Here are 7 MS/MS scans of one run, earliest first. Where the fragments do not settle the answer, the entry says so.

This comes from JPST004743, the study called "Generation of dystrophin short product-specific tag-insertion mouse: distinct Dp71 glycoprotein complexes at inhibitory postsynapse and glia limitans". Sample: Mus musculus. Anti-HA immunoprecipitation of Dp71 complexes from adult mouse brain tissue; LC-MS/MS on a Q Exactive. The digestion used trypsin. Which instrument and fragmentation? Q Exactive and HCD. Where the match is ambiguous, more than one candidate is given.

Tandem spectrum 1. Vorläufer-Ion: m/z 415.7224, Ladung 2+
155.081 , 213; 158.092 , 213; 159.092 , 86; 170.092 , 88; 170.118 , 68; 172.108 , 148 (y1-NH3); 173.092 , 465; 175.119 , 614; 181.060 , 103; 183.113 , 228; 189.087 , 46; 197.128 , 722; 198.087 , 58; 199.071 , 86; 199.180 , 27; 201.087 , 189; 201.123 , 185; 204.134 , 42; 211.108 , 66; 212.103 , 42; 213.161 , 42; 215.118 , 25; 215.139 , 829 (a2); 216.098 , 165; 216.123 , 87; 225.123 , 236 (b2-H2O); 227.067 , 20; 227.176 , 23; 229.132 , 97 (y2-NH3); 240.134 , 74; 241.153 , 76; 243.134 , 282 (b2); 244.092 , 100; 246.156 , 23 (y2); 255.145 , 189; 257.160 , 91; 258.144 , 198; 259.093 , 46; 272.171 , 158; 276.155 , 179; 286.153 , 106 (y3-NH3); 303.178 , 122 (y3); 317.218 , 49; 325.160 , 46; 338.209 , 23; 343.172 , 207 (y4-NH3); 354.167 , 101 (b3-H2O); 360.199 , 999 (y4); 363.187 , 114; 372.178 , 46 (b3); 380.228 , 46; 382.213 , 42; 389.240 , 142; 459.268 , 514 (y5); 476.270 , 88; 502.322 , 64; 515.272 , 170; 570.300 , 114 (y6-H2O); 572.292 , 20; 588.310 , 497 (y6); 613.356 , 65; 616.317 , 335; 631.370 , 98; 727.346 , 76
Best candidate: EIEVGGGR[Methyl] (0.85)
Modifications: methylation on R8 | Measured neutral mass: 829.430 Da

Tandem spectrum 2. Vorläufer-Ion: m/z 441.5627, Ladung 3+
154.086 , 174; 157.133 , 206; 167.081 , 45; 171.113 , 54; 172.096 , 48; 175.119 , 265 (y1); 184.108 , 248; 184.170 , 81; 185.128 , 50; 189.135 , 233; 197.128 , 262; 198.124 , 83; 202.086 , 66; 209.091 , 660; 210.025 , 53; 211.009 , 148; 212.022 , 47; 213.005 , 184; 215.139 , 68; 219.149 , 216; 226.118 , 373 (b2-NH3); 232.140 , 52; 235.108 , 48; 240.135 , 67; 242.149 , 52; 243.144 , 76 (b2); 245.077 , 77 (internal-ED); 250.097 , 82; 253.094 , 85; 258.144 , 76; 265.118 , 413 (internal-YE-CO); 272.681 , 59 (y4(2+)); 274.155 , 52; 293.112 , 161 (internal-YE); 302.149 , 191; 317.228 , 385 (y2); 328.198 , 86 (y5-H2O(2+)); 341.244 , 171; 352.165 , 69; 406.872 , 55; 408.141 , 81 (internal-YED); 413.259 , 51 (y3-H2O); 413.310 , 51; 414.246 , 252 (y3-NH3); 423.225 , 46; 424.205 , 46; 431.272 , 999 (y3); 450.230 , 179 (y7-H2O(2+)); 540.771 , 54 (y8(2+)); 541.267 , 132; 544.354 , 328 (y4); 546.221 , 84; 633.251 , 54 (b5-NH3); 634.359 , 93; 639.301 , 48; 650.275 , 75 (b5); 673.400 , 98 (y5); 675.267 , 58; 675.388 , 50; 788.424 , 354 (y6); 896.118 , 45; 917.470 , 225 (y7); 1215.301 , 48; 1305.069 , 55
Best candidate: NKYEDEINK[Methyl]R (0.45) or NKYEDEINKR[Methyl] (0.40)
The fragments leave the site open.
Measured neutral mass: 1321.666 Da

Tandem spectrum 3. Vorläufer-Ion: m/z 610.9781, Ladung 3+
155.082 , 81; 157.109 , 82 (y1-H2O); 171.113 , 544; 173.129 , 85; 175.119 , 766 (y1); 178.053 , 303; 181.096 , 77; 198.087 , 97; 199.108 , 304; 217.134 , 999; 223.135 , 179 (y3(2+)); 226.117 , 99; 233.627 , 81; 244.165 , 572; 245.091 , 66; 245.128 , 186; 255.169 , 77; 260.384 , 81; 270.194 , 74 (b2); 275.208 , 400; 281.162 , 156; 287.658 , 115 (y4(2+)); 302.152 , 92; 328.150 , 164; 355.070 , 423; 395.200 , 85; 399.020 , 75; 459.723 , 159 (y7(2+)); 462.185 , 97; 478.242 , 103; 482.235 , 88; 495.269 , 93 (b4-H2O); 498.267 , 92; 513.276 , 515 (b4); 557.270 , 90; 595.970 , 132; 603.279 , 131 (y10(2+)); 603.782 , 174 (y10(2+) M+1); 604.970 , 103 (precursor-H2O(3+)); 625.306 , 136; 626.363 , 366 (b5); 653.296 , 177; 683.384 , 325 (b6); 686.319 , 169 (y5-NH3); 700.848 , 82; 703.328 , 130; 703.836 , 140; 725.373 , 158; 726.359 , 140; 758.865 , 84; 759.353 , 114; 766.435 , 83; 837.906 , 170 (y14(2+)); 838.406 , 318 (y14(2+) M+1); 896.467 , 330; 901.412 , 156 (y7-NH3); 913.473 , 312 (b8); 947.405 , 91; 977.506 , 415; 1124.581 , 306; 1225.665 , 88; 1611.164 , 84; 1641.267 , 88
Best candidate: RLQS[Formyl]IGTENTEENRR (0.70) or [Formyl]-RLQSIGTENTEENRR (0.10)
The fragments leave the site open.
Measured neutral mass: 1829.912 Da

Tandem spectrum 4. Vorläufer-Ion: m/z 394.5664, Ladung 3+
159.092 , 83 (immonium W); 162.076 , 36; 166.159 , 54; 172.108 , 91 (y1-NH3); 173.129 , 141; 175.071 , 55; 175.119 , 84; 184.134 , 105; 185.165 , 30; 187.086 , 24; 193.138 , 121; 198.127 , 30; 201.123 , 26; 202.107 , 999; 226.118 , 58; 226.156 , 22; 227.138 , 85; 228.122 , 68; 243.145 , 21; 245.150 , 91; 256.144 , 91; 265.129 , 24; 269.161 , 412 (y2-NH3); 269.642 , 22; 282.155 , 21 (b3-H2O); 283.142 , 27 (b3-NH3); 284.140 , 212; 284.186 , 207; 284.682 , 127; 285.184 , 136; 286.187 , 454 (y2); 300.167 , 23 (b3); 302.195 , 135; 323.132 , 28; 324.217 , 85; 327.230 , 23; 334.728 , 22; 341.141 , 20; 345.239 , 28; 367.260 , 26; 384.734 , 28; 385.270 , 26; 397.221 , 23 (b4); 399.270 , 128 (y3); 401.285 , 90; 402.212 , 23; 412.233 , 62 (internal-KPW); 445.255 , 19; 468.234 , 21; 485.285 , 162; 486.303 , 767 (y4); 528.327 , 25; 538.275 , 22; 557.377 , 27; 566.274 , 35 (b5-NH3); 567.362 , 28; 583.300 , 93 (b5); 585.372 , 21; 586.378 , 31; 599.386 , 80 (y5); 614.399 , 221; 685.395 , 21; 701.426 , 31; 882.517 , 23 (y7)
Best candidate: GNKPWISLPR[Methyl] (0.80)
Measured neutral mass: 1180.677 Da

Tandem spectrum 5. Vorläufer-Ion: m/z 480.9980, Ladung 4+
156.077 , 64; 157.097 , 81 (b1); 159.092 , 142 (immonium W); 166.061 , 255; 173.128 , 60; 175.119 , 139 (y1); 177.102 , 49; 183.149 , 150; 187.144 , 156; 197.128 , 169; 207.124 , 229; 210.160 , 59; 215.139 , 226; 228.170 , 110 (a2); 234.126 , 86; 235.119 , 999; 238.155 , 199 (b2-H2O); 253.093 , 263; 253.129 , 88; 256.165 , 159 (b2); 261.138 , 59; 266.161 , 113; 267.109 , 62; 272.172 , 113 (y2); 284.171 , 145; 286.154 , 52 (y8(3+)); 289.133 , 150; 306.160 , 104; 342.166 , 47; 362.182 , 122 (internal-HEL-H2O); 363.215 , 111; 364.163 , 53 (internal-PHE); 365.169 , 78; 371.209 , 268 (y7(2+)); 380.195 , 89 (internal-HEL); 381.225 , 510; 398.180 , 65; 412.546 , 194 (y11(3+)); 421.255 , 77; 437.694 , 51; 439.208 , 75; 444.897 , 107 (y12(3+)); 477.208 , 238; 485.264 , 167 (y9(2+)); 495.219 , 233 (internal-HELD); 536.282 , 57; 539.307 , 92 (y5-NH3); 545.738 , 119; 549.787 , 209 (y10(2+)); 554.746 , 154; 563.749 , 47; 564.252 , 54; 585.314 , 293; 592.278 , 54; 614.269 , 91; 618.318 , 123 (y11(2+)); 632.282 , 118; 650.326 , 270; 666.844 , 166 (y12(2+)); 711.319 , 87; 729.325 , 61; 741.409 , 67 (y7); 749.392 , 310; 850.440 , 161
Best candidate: [Formyl]-KVWFPHELDGQGARPR (0.80)
Measured neutral mass: 1919.963 Da

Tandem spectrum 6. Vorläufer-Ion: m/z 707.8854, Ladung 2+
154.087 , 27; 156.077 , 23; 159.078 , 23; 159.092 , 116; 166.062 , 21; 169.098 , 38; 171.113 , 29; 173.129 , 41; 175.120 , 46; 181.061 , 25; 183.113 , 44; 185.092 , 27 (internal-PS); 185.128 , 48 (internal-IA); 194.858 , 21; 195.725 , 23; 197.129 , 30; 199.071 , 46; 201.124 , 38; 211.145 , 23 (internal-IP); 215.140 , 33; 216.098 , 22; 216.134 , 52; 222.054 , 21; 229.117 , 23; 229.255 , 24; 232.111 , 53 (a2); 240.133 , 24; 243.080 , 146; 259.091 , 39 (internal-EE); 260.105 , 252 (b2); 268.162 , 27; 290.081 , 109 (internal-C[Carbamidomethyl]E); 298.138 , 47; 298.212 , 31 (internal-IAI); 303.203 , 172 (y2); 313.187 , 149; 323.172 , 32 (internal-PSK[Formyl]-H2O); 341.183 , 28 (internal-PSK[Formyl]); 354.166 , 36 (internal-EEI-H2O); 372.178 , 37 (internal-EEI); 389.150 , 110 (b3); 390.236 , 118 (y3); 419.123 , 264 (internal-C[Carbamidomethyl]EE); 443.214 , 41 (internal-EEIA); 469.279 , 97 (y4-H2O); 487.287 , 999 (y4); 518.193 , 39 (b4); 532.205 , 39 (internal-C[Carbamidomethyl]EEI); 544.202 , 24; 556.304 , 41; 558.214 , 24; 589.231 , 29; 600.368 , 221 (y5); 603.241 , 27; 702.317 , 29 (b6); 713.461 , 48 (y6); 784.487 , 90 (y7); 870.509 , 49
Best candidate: VC[Carbamidomethyl]EEIAIIPSK[Formyl]K (0.60) or VC[Carbamidomethyl]EEIAIIPSKK[Formyl] (0.20) or VC[Carbamidomethyl]EEIAIIPS[Formyl]KK (0.10)
The fragments leave the site open.
Measured neutral mass: 1413.756 Da

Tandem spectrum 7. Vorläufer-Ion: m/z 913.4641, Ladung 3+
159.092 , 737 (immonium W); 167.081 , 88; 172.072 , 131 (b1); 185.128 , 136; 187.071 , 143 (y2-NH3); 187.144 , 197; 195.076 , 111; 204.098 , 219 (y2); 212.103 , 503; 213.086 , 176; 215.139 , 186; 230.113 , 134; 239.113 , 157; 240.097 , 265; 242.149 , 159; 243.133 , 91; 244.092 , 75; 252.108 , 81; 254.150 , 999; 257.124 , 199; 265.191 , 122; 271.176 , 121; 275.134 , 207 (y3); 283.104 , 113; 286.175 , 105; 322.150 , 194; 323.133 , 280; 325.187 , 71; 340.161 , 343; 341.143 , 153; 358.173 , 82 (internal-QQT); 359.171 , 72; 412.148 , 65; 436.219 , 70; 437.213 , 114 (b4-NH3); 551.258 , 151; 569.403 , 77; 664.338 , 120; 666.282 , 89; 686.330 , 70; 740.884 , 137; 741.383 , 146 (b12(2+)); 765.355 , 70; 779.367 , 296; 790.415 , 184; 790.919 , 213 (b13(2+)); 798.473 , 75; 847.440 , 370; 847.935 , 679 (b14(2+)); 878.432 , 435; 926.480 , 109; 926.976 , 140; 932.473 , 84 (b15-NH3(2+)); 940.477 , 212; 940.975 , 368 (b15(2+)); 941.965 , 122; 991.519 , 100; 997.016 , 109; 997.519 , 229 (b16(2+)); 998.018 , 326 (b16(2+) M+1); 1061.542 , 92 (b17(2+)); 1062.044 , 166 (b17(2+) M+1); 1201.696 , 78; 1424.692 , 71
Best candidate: [Carbamidomethyl]-NKPGVYTKVC[Carbamidomethyl]NYVNWIQQTIAAN (0.15) or NK[Carbamidomethyl]PGVYTKVC[Carbamidomethyl]NYVNWIQQTIAAN (0.10) or NKPGVYTK[Carbamidomethyl]VC[Carbamidomethyl]NYVNWIQQTIAAN (0.05)
The fragments leave the site open.
Measured neutral mass: 2737.370 Da